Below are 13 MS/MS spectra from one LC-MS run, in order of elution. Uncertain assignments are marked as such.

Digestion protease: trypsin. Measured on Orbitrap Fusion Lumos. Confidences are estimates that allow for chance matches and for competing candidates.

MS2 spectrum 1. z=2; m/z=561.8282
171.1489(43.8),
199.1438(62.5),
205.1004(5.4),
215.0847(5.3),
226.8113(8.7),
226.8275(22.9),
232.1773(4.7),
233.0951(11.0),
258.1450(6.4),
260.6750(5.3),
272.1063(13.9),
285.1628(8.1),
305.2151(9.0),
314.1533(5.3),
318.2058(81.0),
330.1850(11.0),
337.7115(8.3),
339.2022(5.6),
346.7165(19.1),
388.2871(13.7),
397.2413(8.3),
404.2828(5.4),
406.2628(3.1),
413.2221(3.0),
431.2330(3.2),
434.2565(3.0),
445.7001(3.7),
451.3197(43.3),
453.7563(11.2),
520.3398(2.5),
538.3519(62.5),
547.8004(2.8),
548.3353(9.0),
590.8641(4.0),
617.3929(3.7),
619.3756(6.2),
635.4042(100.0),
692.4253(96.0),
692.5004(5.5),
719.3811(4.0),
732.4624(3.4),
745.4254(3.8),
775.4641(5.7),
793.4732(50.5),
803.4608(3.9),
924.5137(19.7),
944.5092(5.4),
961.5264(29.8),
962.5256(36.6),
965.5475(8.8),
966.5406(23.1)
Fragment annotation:
451.3197: y1+ +K[TMTpro]
538.3519: y2+ +S
635.4042: y3+ +P
692.4253: y4+ +G
346.7165: y4++
793.4732: y5+ +T
397.2413: y5++
924.5137: y6+ +M
199.1438: b2+ +VV
330.1850: b3+ +M
431.2330: b4+ +T
520.3398: y2-H2O+
617.3929: y3-H2O+
337.7115: y4-H2O++
775.4641: y5-H2O+
453.7563: y6-H2O++
413.2221: b4-H2O+
171.1489: a2+
205.1004: int(MT-CO)
215.0847: int(MT-H2O)
233.0951: int(MT)
305.2151: whole tag
Match: VVMTGPSK[TMTpro]
Certainty: high
Precursor mass error: -1.8 ppm
Matched intensity: 63%

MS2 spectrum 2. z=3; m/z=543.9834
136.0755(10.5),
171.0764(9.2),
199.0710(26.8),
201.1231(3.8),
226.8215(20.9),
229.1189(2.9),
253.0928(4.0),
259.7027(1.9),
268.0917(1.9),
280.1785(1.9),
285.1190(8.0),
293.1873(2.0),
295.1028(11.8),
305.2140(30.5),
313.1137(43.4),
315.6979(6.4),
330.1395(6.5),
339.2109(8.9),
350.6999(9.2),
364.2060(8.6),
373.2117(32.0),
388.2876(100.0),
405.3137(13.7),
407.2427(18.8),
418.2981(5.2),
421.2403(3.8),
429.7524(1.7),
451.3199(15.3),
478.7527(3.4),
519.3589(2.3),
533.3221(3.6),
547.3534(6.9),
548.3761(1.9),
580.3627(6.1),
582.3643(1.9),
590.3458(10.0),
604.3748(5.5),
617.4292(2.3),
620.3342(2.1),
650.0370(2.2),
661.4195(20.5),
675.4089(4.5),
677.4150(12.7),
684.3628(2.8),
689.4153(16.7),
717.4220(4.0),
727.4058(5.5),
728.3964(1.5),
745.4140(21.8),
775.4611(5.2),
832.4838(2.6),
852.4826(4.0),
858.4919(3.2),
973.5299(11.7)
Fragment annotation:
451.3199: y1+ +K[TMTpro]
580.3627: y2+ +E
677.4150: y3+ +P
339.2109: y3++
418.2981: b1+ +[TMTpro]-L
533.3221: b2+ +N[Deamidated]
590.3458: b3+ +G
689.4153: b4+ +V
852.4826: b5+ +Y
661.4195: a4+
136.0755: imm Y
305.2140: whole tag
Match: [TMTpro]-LN[Deamidated]GVYTPEK[TMTpro]
Certainty: high
Precursor mass error: +0.8 ppm
Matched intensity: 25%

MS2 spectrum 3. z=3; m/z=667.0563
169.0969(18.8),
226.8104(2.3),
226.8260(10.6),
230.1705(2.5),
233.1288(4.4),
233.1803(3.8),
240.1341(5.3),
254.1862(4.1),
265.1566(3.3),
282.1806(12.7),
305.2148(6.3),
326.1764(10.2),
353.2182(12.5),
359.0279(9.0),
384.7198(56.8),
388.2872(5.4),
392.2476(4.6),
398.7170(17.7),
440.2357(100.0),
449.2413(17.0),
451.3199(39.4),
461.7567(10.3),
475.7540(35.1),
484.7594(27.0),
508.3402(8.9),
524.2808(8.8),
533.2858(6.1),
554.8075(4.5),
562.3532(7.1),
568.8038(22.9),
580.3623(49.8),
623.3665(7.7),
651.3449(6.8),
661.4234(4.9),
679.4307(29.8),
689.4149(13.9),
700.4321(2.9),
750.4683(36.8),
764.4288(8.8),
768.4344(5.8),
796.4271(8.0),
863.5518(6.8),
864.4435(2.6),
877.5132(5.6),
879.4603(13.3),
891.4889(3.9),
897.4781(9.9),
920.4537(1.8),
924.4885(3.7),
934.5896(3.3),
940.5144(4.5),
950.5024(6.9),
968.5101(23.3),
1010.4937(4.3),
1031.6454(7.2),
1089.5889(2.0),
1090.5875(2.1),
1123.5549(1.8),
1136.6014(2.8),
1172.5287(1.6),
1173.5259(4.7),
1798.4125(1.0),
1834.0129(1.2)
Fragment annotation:
451.3199: y1+ +K[TMTpro]
580.3623: y2+ +E
679.4307: y3+ +V
750.4683: y4+ +A
863.5518: y5+ +I
934.5896: y6+ +A
1031.6454: y7+ +P
392.2476: b1+ +[TMTpro]-S
265.1566: b2++ +H
796.4271: b5+ +D[Dehydrated]GL
398.7170: b5++
897.4781: b6+ +T
449.2413: b6++
968.5101: b7+ +A
484.7594: b7++
533.2858: b8++ +P
1136.6014: b9+ +A
568.8038: b9++
562.3532: y2-H2O+
661.4234: y3-H2O+
879.4603: b6-H2O+
440.2357: b6-H2O++
950.5024: b7-H2O+
475.7540: b7-H2O++
524.2808: b8-H2O++
768.4344: a5+
940.5144: a7+
169.0969: int(AP)
240.1341: int(APA)
282.1806: int(PAI)
353.2182: int(APAI)
305.2148: whole tag
Match: [TMTpro]-SHD[Dehydrated]GLTAPAIAVEK[TMTpro]
Certainty: fairly high
Precursor mass error: +3.8 ppm
Matched intensity: 73%

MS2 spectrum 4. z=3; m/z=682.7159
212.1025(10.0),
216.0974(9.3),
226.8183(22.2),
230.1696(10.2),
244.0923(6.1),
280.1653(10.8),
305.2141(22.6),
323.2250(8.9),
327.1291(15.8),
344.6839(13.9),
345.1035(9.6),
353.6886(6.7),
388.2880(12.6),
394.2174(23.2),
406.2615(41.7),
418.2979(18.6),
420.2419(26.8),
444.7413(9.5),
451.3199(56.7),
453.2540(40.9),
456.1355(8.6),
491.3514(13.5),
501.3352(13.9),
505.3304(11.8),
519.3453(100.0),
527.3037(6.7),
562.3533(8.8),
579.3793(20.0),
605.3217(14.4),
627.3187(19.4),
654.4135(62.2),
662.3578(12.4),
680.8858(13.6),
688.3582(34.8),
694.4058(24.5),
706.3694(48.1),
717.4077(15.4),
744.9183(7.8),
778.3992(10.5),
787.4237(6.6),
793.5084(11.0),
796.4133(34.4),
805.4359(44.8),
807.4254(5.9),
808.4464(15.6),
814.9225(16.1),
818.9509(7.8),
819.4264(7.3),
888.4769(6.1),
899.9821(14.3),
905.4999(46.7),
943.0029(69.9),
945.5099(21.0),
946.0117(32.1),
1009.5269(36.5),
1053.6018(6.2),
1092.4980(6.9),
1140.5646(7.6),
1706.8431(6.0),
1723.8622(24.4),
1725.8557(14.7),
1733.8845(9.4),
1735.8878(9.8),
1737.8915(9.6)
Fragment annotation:
451.3199: y1+ +K[TMTpro]
793.5084: y5+
814.9225: y13++
418.2979: b1+ +[TMTpro]-I
505.3304: b2+ +S
717.4077: b4+ +PD
305.2141: whole tag
Match: [TMTpro]-ISPDQTGIDTAGIK[TMTpro], carrying a sodium ion in place of a proton (+21.982 Da) at an undetermined site
Certainty: low

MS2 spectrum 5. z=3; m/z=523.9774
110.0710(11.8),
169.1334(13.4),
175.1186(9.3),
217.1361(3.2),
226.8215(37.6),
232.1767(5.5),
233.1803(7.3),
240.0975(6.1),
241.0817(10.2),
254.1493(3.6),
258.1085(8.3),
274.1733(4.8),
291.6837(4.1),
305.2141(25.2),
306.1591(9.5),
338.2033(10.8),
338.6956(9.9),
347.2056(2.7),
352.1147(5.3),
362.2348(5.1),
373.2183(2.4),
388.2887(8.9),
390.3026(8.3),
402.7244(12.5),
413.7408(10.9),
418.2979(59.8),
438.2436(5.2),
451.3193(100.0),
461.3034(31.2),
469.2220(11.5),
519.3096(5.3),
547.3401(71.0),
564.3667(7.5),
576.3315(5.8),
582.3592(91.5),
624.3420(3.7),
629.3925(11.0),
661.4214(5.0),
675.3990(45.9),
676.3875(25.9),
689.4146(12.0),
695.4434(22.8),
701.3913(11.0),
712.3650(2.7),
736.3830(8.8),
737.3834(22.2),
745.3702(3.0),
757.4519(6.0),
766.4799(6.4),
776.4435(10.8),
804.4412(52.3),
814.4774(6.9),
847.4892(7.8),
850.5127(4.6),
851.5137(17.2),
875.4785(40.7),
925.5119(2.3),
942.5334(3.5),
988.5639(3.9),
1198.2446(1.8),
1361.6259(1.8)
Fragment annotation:
451.3193: y1+ +K[TMTpro]
582.3592: y2+ +M
291.6837: y2++
695.4434: y3+ +L
766.4799: y4+ +A
418.2979: b1+ +[TMTpro]-L
547.3401: b2+ +E
675.3990: b3+ +Q
804.4412: b4+ +Q[Deamidated]
875.4785: b5+ +A
988.5639: b6+ +L
390.3026: a1+
776.4435: a4+
847.4892: a5+
240.0975: int(EQ-H2O)
258.1085: int(EQ)
305.2141: whole tag
Match: [TMTpro]-LEQQ[Deamidated]ALMK[TMTpro]
Certainty: medium
Not ruled out: [TMTpro]-LEQ[Deamidated]QALMK[TMTpro] (very low)
Localization is not certain.

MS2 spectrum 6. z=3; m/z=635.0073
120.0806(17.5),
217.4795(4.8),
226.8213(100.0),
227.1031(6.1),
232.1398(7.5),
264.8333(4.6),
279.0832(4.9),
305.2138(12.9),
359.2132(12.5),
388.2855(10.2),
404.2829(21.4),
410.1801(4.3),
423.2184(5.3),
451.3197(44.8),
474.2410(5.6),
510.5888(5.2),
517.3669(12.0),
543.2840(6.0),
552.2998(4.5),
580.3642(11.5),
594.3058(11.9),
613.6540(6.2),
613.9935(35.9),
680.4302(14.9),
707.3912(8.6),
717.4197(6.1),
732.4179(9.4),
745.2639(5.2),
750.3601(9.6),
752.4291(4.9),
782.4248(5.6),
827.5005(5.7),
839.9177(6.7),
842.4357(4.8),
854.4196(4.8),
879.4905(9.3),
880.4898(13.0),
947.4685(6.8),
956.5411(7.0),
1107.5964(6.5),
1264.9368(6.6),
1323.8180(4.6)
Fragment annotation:
451.3197: y1+ +K[TMTpro]
580.3642: y2+ +E
717.4197: y3+ +H
359.2132: y3++
947.4685: y5+ +N[Deamidated]D
474.2410: y5++
404.2829: b1+ +[TMTpro]-V
517.3669: b2+ +L
680.4302: b3+ +Y
827.5005: b4+ +F
956.5411: b5+ +E
120.0806: imm F
305.2138: whole tag
Match: [TMTpro]-VLYFEN[Deamidated]DHEK[TMTpro]
Certainty: fairly high
Precursor mass error: -1.0 ppm
Matched intensity: 36%

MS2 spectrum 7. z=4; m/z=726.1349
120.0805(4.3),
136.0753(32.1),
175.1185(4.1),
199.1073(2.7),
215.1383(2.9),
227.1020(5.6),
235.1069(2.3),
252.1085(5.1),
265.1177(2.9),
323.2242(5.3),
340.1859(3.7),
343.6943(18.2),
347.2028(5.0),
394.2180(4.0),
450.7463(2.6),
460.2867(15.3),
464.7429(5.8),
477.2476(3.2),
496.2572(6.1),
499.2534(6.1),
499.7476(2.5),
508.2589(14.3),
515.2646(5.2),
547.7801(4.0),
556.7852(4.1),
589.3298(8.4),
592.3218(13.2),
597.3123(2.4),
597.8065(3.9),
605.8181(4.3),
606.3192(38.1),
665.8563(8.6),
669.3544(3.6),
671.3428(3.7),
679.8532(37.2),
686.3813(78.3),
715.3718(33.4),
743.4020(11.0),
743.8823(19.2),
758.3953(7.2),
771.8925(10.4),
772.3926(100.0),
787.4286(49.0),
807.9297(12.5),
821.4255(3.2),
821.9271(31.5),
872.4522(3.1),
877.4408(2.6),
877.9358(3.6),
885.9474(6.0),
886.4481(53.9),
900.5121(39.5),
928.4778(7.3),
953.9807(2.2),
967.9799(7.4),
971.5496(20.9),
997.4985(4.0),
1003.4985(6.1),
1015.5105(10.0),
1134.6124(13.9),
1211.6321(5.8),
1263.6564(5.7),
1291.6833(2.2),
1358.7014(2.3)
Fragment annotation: no ion series assigned
Match: unassigned

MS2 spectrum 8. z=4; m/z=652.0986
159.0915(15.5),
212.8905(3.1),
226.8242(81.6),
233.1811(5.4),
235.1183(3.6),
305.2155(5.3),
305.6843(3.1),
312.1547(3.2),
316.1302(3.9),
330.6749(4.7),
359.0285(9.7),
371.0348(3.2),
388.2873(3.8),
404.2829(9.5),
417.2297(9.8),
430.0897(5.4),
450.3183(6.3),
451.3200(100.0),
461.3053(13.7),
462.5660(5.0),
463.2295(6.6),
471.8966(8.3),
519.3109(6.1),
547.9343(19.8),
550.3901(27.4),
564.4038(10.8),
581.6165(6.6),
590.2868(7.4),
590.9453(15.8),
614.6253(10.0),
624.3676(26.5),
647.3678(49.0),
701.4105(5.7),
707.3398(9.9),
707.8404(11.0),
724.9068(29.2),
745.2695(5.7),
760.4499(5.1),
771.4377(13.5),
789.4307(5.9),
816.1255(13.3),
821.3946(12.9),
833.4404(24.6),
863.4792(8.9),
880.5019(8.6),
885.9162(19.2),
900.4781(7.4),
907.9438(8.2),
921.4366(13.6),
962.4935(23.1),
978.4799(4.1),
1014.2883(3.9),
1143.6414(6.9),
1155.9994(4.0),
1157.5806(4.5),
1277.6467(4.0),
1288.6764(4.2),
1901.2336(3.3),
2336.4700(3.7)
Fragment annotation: no ion series assigned
Match: no reliable match

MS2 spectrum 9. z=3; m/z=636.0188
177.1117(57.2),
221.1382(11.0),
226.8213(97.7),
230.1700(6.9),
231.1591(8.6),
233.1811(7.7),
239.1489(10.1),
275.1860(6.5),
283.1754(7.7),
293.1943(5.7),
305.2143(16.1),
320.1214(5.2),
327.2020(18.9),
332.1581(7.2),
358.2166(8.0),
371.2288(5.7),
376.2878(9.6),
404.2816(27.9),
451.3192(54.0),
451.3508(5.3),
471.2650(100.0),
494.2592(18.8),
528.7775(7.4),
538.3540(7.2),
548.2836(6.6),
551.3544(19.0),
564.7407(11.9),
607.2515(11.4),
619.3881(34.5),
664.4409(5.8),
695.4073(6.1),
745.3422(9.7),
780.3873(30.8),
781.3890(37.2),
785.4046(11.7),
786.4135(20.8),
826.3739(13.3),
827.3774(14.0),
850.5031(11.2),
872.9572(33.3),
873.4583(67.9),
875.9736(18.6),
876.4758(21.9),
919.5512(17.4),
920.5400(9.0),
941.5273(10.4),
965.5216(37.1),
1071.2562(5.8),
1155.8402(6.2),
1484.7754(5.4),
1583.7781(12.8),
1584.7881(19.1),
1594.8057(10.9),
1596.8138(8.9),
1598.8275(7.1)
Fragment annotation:
451.3192: y1+ +K[TMTpro]
358.2166: y3++ +E[Cation:Na]I
941.5273: y5+ +PE
471.2650: y5++
528.7775: y6++ +D
404.2816: b1+ +[TMTpro]-V
551.3544: b2+ +F
664.4409: b3+ +L
850.5031: b5+ +AD
965.5216: b6+ +D
1484.7754: y10-H2O+
376.2878: a1+
305.2143: whole tag
Match: [TMTpro]-VFLADDPEEIK[TMTpro] + a sodium ion in place of a proton (+21.982 Da) (site open)
Certainty: fairly high

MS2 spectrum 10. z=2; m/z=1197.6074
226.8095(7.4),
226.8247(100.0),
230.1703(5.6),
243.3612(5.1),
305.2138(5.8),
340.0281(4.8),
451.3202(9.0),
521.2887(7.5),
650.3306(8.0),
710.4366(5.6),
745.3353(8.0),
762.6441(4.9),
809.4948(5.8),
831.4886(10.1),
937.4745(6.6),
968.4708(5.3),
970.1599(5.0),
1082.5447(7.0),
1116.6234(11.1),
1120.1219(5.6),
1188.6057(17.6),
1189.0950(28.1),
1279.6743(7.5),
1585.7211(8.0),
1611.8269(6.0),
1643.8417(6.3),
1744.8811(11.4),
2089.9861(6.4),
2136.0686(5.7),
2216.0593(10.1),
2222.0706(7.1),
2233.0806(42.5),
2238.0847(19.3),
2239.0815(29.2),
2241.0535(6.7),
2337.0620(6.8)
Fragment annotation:
451.3202: y1+ +K[TMTpro]
710.4366: y4+ +AST
809.4948: y5+ +V
1116.6234: y8+ +GVE[Cation:Na]
1279.6743: y9+ +Y
1744.8811: y13+
937.4745: y14++ +E
521.2887: b2+ +[TMTpro]-SE
650.3306: b3+ +E
968.4708: b6+ +GNF
1585.7211: b11+
1188.6057: prec-H2O++
1189.0950: prec-NH3++
305.2138: whole tag
Match: [TMTpro]-SEEGNFFYGVEVASTK[TMTpro] with a sodium ion in place of a proton (+21.982 Da); the site is not settled
Certainty: fairly high

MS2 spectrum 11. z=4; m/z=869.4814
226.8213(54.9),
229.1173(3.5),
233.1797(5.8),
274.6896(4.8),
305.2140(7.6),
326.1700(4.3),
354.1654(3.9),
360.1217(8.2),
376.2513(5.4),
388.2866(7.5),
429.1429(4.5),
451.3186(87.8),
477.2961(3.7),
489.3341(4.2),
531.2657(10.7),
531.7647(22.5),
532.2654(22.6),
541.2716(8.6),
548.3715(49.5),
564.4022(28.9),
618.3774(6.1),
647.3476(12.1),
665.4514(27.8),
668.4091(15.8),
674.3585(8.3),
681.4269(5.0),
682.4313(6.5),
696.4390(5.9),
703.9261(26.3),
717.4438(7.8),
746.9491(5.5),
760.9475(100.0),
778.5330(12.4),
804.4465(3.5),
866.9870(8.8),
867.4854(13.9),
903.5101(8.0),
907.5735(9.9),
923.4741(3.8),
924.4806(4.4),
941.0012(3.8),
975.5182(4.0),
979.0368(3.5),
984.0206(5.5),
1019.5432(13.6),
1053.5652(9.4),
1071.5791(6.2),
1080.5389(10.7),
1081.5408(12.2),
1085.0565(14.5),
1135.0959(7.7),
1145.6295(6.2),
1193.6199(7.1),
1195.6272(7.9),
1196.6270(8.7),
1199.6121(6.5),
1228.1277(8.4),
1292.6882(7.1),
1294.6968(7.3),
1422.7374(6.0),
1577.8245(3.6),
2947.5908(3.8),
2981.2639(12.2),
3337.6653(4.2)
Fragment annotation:
451.3186: y1+ +K[TMTpro]
564.4022: y2+ +L
665.4514: y3+ +T
778.5330: y4+ +L
907.5735: y5+ +E
376.2513: b1+ +[TMTpro]-A
489.3341: b2+ +L
618.3774: b3+ +E
717.4438: b4+ +V
903.5101: b6+ +AD
668.4091: b7++ +K[TMTpro]
703.9261: b8++ +A
760.9475: b9++ +N
866.9870: b11++ +PD
984.0206: b13++ +M[Oxidation]S
1019.5432: b14++ +A
1085.0565: b15++ +M
229.1173: int(EV)
360.1217: int(PDM[Oxidation])
305.2140: whole tag
867.4854: b11++ M+1
Match: [TMTpro]-ALEVADK[TMTpro]ANPDM[Oxidation]SAMVEGIELTLK[TMTpro] isolated at M+1
Certainty: high
Matched intensity: 51%

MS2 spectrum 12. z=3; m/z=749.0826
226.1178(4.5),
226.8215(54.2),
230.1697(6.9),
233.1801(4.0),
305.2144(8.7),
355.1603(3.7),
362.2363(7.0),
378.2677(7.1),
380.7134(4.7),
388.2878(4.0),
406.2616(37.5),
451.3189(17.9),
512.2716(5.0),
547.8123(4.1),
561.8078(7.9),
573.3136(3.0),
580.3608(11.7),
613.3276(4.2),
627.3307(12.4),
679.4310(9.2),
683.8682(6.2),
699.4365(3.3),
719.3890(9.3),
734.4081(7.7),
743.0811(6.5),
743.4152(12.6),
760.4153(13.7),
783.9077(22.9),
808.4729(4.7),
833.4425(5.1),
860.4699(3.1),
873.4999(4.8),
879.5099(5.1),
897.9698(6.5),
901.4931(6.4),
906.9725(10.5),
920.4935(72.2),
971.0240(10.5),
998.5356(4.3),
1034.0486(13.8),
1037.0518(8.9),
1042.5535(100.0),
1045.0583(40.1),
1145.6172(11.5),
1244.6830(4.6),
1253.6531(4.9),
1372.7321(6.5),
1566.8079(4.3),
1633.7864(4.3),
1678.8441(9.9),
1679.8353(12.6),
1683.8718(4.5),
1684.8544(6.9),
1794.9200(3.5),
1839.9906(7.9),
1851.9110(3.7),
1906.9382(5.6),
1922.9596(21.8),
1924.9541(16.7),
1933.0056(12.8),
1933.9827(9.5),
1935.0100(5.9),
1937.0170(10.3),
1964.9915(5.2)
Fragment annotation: no ion series assigned
Match: unidentified

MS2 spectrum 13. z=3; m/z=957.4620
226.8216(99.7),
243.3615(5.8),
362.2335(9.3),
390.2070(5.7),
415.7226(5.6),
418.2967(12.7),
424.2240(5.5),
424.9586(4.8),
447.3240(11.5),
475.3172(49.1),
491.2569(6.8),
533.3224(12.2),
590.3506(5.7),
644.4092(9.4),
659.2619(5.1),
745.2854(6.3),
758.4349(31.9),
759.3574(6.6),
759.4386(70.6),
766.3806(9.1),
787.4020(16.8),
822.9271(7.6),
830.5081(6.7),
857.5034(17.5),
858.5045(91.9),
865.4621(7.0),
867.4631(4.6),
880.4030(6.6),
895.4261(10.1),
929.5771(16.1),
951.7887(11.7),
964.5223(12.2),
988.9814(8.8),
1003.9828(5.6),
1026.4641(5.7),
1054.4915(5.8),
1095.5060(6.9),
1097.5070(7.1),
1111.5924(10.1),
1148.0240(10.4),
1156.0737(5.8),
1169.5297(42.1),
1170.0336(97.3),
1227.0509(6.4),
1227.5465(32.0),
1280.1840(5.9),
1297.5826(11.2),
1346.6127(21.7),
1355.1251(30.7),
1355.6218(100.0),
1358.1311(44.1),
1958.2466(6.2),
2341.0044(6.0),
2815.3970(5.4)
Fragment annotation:
390.2070: y3+ +SQR
491.2569: y4+ +T
766.3806: y6+ +FQ
895.4261: y7+ +E
1095.5060: y9+ +AE
1297.5826: y11+ +AM
880.4030: y15++
1097.5070: y19++
1169.5297: y21++ +GS
1227.0509: y22++ +D
418.2967: b1+ +[TMTpro]-I
533.3224: b2+ +D
590.3506: b3+ +G
865.4621: b6+ +SST
964.5223: b7+ +V
1111.5924: b8+ +F
951.7887: prec-NH3+++
1170.0336: y21++ M+1
Match: [TMTpro]-IDGSSTVFPITEAMAEEFQTSQR, carrying a sodium ion in place of a proton (+21.982 Da) at an undetermined site
Certainty: fairly high